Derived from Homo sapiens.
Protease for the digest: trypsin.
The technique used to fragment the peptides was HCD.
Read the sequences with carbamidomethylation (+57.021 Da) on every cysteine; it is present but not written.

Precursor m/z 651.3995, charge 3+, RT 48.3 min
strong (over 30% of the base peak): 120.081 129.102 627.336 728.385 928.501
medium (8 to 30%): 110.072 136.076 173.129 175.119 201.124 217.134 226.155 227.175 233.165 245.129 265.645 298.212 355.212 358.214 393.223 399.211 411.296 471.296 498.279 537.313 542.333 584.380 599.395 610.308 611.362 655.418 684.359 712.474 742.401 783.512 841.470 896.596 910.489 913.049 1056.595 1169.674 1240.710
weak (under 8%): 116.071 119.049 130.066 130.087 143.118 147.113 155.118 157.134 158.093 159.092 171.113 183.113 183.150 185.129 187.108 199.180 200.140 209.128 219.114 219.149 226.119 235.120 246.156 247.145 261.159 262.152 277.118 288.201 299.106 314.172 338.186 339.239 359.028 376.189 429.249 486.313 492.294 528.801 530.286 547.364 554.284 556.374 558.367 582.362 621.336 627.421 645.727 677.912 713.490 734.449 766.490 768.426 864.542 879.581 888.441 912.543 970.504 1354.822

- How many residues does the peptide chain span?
  The peptide has 17 residues.

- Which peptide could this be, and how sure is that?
  KPFLLLAIKSLTPHFAR (very high)

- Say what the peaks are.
  110.072: immonium H, 120.081: immonium F, 157.134: int. LA-CO, 158.093: y1-NH3, 173.129: int. SL-CO, 175.119: y1, 183.113: int. SL-H2O, 185.129: int. LA, 199.180: int. LL-CO, 201.124: int. SL, 209.128: b2-NH3, 217.134: int. PF-CO, 219.114: int. FA, 226.155: b2, 227.175: int. LL, 233.165: int. FL-CO, 235.120: int. PH, 245.129: int. PF, 246.156: y2, 261.159: int. FL, 265.645: y4++, 298.212: int. LLA, 314.172: y5++, 355.212: b3-H2O, 358.214: int. PFL, 393.223: y3, 411.296: int. LLLA, 471.296: int. PFLL, 528.801: y9++, 530.286: y4, 547.364: b10-H2O++, 582.362: b5-NH3, 584.380: int. PFLLL, 599.395: b5, 610.308: y5-NH3, 627.336: y5, 645.727: prec-NH3+++, 655.418: int. PFLLLA, 712.474: b6, 728.385: y6, 766.490: b7-NH3, 783.512: b7, 841.470: y7, 896.596: b8, 910.489: y8-H2O, 912.543: y16++, 928.501: y8, 1056.595: y9, 1169.674: y10, 1240.710: y11